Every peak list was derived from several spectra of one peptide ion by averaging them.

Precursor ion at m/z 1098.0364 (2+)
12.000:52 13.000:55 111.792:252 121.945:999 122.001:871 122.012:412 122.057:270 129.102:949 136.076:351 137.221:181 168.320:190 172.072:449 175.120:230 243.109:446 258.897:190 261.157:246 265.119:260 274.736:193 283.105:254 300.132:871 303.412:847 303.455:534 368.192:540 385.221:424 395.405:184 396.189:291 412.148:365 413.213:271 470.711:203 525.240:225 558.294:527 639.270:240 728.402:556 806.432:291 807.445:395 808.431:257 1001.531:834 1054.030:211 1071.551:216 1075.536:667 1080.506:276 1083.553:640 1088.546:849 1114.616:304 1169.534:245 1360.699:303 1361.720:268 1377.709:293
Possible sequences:
1) NGAGIENYN(deam)FITTAGLKYTF | 0.50
2) NGAGIEN(deam)YNFITTAGLKYTF | 0.35
What each peak is (best match): 136.08 [imm. Y], 172.07 [b2], 243.11 [b3], 283.11 [b4-NH3], 300.13 [b4], 385.22 [a5], 396.19 [b5-NH3], 413.21 [b5], 558.29 [y4], 639.27 [b7-NH3], 728.40 [y6], 1001.53 [y9], 1114.62 [y10]

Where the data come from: Biological source: Escherichia coli. These are HCD spectra.